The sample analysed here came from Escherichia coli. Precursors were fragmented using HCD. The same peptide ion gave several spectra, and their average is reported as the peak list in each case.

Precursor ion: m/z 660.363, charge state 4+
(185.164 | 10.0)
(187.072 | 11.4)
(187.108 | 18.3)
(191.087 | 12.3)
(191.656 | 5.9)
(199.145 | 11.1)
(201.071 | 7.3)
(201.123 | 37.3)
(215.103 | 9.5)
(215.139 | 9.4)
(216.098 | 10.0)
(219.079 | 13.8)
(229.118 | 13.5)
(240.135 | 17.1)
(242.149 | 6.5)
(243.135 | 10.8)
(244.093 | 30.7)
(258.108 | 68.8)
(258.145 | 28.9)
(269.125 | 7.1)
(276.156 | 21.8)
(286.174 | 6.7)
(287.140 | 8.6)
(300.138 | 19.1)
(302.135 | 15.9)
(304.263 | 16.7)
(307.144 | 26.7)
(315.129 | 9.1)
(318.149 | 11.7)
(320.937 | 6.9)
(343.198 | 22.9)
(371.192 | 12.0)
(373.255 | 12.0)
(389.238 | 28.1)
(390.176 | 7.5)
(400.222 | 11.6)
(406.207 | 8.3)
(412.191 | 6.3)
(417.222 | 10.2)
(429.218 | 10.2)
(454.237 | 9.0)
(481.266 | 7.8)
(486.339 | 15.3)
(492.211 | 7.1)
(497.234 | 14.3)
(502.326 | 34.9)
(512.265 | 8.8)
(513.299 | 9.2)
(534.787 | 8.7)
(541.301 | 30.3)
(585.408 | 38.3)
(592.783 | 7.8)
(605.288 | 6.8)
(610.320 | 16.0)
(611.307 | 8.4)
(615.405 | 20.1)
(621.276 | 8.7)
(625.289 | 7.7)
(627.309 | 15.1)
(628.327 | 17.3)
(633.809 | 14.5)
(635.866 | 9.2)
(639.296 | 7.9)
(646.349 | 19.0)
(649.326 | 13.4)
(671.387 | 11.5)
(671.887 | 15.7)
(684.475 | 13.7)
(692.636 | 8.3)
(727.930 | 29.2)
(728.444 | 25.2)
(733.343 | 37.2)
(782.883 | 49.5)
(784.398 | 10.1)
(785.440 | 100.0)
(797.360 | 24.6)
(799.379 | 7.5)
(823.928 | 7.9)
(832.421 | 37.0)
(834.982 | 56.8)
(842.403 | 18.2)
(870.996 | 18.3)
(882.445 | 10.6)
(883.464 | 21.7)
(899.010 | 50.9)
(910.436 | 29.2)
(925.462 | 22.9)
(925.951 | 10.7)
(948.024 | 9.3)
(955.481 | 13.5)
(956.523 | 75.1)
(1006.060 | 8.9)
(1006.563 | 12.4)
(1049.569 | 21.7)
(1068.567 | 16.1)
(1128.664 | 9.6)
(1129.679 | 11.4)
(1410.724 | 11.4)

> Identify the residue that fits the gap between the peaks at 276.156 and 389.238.
Here the gap is 113.082, a match for leucine or isoleucine (L/I) with its residue mass of 113.084.

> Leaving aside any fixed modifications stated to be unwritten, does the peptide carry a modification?
None.

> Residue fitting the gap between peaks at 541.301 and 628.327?
The two peaks differ by 87.026; this matches serine (S), residue mass 87.032.

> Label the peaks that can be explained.
244.093 (DGA internal); 258.108 (b3); 258.145 (y2-H2O); 276.156 (y2); 302.135 (SVD internal); 343.198 (a4); 371.192 (b4); 389.238 (y3); 502.326 (y4); 513.299 (a6); 541.301 (b6); 610.320 (b7-H2O); 615.405 (y5); 628.327 (b7); 635.866 (y11²⁺); 671.387 (y12²⁺); 671.887 (y12²⁺ iso1); 727.930 (y13²⁺); 728.444 (y13²⁺ iso1); 785.440 (y14²⁺); 834.982 (y15²⁺); 899.010 (y17²⁺); 948.024 (y18-NH3²⁺); 956.523 (y18²⁺); 1006.060 (y19²⁺); 1006.563 (y19²⁺ iso1); 1049.569 (y20²⁺)

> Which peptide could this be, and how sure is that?
AADIGISVDGAVDIAREAADIILLEK - near certain, 99%

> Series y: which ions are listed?
y2, y3, y4, y5, y11, y12, y13, y14, y15, y17, y18, y19 and y20.

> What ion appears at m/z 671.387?
You are looking at y12²⁺ at m/z 671.387, which corresponds to the last 12 residues (AREAADIILLEK), charge 2+.

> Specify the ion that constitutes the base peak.
The peak at m/z 785.440 belongs to y14²⁺, i.e. the last 14 residues (DIAREAADIILLEK), charge 2+.